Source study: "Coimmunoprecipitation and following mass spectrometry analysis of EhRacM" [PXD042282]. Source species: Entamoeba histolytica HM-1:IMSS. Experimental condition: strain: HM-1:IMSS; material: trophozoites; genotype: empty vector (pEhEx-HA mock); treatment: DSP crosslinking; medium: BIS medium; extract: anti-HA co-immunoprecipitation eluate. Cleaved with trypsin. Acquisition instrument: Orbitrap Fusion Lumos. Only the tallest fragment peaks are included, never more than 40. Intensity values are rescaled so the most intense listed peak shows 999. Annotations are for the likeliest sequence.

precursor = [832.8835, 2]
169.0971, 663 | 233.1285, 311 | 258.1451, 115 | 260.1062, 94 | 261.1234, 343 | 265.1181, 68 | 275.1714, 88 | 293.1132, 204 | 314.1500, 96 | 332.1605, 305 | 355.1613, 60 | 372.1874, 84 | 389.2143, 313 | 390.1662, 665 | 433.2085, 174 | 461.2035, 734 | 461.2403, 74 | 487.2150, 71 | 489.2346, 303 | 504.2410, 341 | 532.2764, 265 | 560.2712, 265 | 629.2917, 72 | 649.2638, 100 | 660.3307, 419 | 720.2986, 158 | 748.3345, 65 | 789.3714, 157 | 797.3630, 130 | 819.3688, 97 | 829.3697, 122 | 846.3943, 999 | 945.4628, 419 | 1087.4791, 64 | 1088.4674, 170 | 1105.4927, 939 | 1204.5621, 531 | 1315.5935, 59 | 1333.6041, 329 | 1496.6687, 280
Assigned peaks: y2 = 275.17, y3 = 389.21, y4 = 504.24, y6 = 660.33, y7 = 789.37, y8 = 846.39, y9 = 945.46, y10 = 1105.49, y11 = 1204.56, y12 = 1333.60, y13 = 1496.67, y14++ = 797.36, b2 = 169.10, b3 = 332.16, b4 = 461.20, b5 = 560.27, b6 = 720.30, b7 = 819.37, y2-NH3 = 258.15, y3-NH3 = 372.19, y4-NH3 = 487.22, y8-NH3 = 829.37, y10-H2O = 1087.48, y10-NH3 = 1088.47, y12-H2O = 1315.59, b3-H2O = 314.15, a4 = 433.21, a5 = 532.28, int(PY-CO) = 233.13, int(VC(cam)) = 260.11, int(PY) = 261.12, int(YE-CO) = 265.12, int(YE) = 293.11, int(PYE) = 390.17, int(PYEV) = 489.23, int(PYEVC(cam)) = 649.26, int(PYEVC(cam)V) = 748.33
Candidates:
- APYEVC(cam)VGEGVDNQK (0.99)
Chemical formula: C70H109N19O26S
Monoisotopic mass: 1663.7512 Da
Bonds covered: 12 of 14
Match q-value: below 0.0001
Source protein: Actin binding protein, putative (EHI_104390, C4LZ50)
Location: 490-504
Neutral mass: 1663.752 Da